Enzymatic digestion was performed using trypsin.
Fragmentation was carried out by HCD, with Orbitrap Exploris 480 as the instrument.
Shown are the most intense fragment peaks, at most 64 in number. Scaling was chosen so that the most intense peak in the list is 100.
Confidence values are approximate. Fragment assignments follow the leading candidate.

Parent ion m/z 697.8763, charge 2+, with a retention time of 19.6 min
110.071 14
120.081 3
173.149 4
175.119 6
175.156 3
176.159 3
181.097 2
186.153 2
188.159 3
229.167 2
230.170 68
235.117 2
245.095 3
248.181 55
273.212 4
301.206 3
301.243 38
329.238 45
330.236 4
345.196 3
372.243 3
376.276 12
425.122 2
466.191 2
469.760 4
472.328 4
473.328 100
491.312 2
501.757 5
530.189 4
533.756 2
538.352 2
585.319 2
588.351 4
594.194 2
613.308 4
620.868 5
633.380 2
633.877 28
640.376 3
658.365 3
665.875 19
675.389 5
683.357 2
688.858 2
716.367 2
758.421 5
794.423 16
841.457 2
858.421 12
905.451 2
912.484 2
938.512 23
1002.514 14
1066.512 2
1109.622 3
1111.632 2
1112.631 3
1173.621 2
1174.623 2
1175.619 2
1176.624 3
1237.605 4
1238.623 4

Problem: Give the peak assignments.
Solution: 473.328 y2, 230.170 whole tag, 329.238 b1, 301.243 a1, 665.875 prec-CH4SO++, 1002.514 y7-CH4SO, 858.421 b6-CH4SO, 376.276 y1, 675.389 y4, 501.757 y7-CH4SO++, 758.421 y5-CH4SO, 588.351 y3, 658.365 y4-NH3, 594.194 internal PM[+15.9949]M[+15.9949]SD, 533.756 y7++, 1066.512 y7

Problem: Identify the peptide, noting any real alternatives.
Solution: [+229.1629]-VPM[+15.9949]M[+15.9949]SDPK[+229.1629]
Posterior probability: 0.99

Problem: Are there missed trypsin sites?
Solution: No site was missed.

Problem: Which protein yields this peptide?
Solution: Pigment epithelium-derived factor (SERPINF1, P36955), residues 241 to 248.